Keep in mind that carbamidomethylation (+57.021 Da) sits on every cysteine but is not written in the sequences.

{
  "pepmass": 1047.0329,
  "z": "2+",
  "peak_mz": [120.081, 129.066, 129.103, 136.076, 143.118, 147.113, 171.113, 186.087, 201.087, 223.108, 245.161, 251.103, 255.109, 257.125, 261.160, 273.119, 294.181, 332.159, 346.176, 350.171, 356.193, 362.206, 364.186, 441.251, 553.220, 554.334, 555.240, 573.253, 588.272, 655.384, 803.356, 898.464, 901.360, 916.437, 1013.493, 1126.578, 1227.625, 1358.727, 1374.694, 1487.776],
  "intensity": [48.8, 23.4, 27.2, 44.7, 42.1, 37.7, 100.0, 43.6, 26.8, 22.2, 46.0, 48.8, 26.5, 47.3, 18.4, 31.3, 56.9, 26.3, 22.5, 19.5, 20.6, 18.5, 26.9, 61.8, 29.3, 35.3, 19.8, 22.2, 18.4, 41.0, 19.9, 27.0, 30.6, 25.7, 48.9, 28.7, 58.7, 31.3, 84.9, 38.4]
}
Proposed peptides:
1. VAGQSYIFTIDNETLFFK - high
Mods: none; Formula: C99H145N21O29; Calculated monoisotopic mass: 2092.0517 Da; Mass error: -0.2 ppm; Bonds covered: 13 of 17; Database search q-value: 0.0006; Observed mass: 2092.051 Da; Order not shown by the fragments: V1-A2, G3-Q4, S5-Y6, N12-E13
Marked peaks: b2 (171.113); y11 (1374.694); y3 (441.251); y10 (1227.625); y2 (294.181); y8 (1013.493); imm F (120.081); internal-SY (251.103); internal-AGQ (257.125); imm Y (136.076); internal-GQ (186.087); a2 (143.118); y5 (655.384); y12 (1487.776); y1 (147.113); y4 (554.334); internal-GQS (273.119); y9 (1126.578); y1-H2O (129.103); y7 (898.464); internal-SYI (364.186); internal-GQS-H2O (255.109); internal-AG (129.066); internal-SYI-H2O (346.176); internal-SY-CO (223.108); b4 (356.193); internal-IFT (362.206); b6-H2O (588.272); internal-IF (261.160)

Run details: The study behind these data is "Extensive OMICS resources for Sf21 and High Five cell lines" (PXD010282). The study's record names Spodoptera frugiperda and Trichoplusia ni. Sample conditions: strain: Sf21; material: cells; extract: tryptic peptides, high pH reversed-phase prefractionated; method: MaxQuant Andromeda peak list, HCD FTMS. The digest was prepared with trypsin. Multiply charged fragments may be listed at their singly charged m/z, since the data were charge-deconvoluted.